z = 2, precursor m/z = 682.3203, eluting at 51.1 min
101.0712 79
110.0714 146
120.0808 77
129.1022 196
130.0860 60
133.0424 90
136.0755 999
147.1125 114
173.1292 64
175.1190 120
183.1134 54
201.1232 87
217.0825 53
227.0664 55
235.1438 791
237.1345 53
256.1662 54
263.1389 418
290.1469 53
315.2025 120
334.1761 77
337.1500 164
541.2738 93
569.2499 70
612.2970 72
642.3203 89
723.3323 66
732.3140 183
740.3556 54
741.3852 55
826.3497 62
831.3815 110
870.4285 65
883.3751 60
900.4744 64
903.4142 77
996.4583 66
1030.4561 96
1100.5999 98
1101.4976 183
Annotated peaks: 101.07 -> Q immonium; 110.07 -> H immonium; 133.04 -> C(cam) immonium; 136.08 -> Y immonium; 201.12 -> y2-H2O; 235.14 -> a2; 263.14 -> b2; 334.18 -> b3; 541.27 -> y5; 642.32 -> y6; 741.39 -> y7; 870.43 -> y8; 1030.46 -> y9; 1101.50 -> y10
Call: VYAC(+57.02)EVTHQGLS
Estimated confidence: firm, 99%
Modifications: carbamidomethylation on C4; Molecular formula: C58H90N16O20S; Precursor mass error: +1.6 ppm; Explained intensity: 60%; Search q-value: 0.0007; Precursor neutral mass: 1362.626 Da; Specificity: one end was not made by the enzyme; Order not shown by the fragments: V1-Y2, H8-S12

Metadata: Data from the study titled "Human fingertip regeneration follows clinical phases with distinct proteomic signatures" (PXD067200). Sample organism: Homo sapiens. The sample: material: wound fluid; clinical group: fingertip amputation wound; treatment: silicone finger cap. Protease for the digest: trypsin. The data come from Q Exactive HF.